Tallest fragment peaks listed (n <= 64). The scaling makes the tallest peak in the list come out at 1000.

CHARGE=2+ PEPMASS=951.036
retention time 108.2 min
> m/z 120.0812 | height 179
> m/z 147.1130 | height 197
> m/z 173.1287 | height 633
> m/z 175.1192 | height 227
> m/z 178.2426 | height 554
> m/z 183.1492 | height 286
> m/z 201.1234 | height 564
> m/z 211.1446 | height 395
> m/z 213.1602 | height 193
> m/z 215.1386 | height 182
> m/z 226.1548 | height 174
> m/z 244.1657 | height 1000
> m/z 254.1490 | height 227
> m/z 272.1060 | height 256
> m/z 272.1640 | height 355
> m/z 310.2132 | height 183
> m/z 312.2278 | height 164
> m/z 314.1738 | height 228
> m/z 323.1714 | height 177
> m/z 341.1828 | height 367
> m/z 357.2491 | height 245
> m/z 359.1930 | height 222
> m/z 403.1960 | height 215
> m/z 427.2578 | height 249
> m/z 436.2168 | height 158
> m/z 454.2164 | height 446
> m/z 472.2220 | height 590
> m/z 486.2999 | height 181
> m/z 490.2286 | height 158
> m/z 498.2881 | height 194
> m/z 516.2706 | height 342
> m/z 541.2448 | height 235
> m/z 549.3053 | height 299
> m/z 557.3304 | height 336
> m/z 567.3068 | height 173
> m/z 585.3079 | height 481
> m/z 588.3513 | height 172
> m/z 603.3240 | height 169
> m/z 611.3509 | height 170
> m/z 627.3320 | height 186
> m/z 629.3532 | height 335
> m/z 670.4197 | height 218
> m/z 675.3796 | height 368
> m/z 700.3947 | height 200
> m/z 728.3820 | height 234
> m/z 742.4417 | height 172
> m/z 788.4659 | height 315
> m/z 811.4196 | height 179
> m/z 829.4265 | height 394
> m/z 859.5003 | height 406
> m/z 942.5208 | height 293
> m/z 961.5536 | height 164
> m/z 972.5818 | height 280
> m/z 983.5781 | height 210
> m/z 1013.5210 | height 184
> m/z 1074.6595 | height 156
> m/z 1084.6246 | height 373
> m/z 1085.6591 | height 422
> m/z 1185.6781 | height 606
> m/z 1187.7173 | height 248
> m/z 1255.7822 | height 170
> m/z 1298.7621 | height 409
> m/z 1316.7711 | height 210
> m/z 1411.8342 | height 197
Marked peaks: {"147.1130": "y1", "173.1287": "a2", "183.1492": "int. IP-CO", "201.1234": "b2", "211.1446": "int. IP", "215.1386": "int. LT", "226.1548": "y2-H2O", "244.1657": "y2", "254.1490": "b3-H2O", "272.1640": "b3", "314.1738": "int. EAI", "341.1828": "b4-H2O", "357.2491": "y3", "359.1930": "b4", "427.2578": "int. EAII", "472.2220": "b5-H2O", "486.2999": "y4", "490.2286": "b5", "557.3304": "y5", "585.3079": "b6-H2O", "603.3240": "b6", "670.4197": "y6", "942.5208": "prec-NH3(2+)", "983.5781": "y9", "1084.6246": "y10", "1185.6781": "y11", "1298.7621": "y12", "1411.8342": "y13"}
Leading candidate: SIASMLLTTEAIIAEIPK
Posterior probability: 99%
Modified residues: none
Chemical formula: C85H149N19O27S
Monoisotopic mass: 1900.0591 Da
Explained intensity: 52%
Order not shown by the fragments: S1-I2, E10-I12

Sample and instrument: The sample was obtained from Moorella thermoacetica ATCC 39073. The sample: strain: ATCC 39073. The peptides result from digestion with trypsin. Fragmentation was carried out by HCD, with Orbitrap Fusion Lumos as the instrument.